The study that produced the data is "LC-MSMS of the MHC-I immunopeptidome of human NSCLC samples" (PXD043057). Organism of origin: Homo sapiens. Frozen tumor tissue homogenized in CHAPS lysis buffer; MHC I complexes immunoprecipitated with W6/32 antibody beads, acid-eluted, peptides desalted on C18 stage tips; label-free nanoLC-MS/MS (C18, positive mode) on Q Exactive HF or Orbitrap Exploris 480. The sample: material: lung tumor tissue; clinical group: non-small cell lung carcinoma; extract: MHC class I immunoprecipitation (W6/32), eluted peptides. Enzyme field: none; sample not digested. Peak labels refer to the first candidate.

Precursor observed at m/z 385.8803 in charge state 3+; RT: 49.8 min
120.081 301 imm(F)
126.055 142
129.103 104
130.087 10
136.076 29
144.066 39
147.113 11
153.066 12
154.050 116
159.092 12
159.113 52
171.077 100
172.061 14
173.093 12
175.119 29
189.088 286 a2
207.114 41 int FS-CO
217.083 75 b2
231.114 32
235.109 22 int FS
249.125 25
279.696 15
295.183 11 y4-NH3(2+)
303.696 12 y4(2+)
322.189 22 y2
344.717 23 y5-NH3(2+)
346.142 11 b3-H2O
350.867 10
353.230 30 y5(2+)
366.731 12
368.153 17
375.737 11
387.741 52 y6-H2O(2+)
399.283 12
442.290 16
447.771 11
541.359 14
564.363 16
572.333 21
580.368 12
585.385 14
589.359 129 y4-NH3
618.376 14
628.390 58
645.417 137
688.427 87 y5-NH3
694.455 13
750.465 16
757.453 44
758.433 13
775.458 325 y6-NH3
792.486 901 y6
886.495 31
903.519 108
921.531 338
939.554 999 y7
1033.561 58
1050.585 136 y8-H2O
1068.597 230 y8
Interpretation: SEFSVKRRF (confidence 0.99)
Mods: none
Error: -0.5 ppm
Intensity explained: 68%
Backbone bonds with an ion: 6 of 8
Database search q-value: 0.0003
Protein match: Sorting nexin-2 (SNX2, O60749)
Protein positions: 176-184
Protein's organism: Homo sapiens
Order not shown by the fragments: K6-R7, R8-F9